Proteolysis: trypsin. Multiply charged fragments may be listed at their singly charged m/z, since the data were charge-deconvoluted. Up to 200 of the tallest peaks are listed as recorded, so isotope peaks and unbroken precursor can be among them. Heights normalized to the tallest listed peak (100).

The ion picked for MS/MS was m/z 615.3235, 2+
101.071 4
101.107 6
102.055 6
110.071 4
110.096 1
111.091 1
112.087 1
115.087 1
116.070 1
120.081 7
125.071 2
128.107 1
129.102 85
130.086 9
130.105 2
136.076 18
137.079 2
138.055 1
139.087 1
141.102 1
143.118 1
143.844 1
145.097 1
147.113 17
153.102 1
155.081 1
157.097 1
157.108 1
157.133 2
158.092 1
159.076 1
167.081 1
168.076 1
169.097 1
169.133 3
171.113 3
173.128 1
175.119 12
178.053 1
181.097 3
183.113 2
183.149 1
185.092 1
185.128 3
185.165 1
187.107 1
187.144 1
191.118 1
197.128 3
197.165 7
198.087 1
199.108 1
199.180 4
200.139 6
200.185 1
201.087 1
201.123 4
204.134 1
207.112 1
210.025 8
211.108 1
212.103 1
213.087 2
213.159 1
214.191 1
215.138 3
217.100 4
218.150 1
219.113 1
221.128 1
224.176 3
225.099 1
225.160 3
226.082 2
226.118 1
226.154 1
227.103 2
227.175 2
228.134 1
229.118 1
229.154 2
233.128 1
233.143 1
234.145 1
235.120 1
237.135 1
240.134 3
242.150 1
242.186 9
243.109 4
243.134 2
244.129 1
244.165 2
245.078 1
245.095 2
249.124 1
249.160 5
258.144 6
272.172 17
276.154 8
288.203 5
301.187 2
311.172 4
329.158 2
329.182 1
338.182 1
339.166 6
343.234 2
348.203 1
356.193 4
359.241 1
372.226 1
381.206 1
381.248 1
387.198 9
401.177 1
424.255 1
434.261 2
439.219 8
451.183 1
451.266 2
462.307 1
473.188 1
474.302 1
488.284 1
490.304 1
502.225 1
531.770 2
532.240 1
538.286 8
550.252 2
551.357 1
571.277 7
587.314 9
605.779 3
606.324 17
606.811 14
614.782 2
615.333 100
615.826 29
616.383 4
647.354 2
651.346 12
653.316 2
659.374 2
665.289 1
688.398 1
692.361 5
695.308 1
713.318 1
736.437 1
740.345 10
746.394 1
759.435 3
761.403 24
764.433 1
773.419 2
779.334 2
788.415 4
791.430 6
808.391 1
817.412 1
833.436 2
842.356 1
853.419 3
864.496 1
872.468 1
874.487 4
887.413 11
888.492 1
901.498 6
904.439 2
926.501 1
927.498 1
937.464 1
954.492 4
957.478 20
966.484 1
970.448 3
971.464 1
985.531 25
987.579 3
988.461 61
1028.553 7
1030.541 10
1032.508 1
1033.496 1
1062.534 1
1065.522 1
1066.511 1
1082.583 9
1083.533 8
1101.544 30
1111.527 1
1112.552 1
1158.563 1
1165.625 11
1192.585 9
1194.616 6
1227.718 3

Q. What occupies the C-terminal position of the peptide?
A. Lysine, K.

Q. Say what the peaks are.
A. 147.113 is y1 | 276.154 is y2 | 439.219 is y3 | 538.286 is y4 | 653.316 is y5 | 740.345 is y6 | 887.413 is y7 | 988.461 is y8 | 1101.544 is y9 | 242.186 is b2 | 343.234 is b3 | 490.304 is b4 | 692.361 is b6 | 791.430 is b7 | 954.492 is b8 | 1083.533 is b9 | 129.102 is y1-H2O | 130.086 is y1-NH3 | 258.144 is y2-H2O | 970.448 is y8-H2O | 224.176 is b2-H2O | 225.160 is b2-NH3 | 773.419 is b7-H2O | 937.464 is b8-NH3 | 1065.522 is b9-H2O | 1066.511 is b9-NH3 | 101.107 is a1 | 214.191 is a2 | 462.307 is a4 | 926.501 is a8 | 606.324 is precursor-H2O++ | 606.811 is precursor-NH3++ | 451.183 is int. TFSD | 102.055 is Imm-E | 120.081 is Imm-F | 136.076 is Imm-Y | 130.105 is y1-H2O iso1 | 137.079 is Imm-Y iso1

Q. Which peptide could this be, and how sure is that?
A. KLTFSDVYEK, confident, 99%

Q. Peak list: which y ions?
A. y1, y2, y3, y4, y5, y6, y7, y8 and y9.

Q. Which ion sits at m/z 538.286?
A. The peak at m/z 538.286 is assigned to y4, which represents the last 4 residues (VYEK), charge 1+.

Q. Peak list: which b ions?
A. b2, b3, b4, b6, b7, b8 and b9.